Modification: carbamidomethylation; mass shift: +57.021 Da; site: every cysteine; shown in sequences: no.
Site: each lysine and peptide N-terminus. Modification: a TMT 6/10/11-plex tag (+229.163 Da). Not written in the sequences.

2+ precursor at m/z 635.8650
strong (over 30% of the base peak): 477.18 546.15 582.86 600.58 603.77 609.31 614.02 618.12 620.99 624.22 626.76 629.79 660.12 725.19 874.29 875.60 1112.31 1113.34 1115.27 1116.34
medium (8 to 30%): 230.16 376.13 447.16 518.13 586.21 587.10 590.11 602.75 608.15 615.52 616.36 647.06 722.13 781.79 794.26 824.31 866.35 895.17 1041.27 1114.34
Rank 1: GCVTFTK
Reliability: confident
Modified residues: only the fixed ones
Monoisotopic mass: 1269.7157 Da
Error: -0.2 ppm
Intensity explained: 27%
Bond coverage: 5 of 6
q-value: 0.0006
Protein match: Sentrin-specific protease 7 (Senp7, Q8BUH8)
Residues: 527-533
Species: Mus musculus
Fragment assignments: 626.76 is parent-H2O++, 624.22 is y3, 725.19 is y4, 546.15 is b3, 477.18 is y2, 376.13 is y1, 447.16 is b2, 794.26 is b5, 824.31 is y5, 518.13 is a3

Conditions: Organism(s): Mus musculus. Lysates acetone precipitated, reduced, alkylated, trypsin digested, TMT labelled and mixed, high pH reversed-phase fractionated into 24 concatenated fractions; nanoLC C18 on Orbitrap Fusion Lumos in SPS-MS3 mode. Protein cleavage by trypsin. Fragmentation used: CID. Fragment m/z values are accurate only to about 0.5.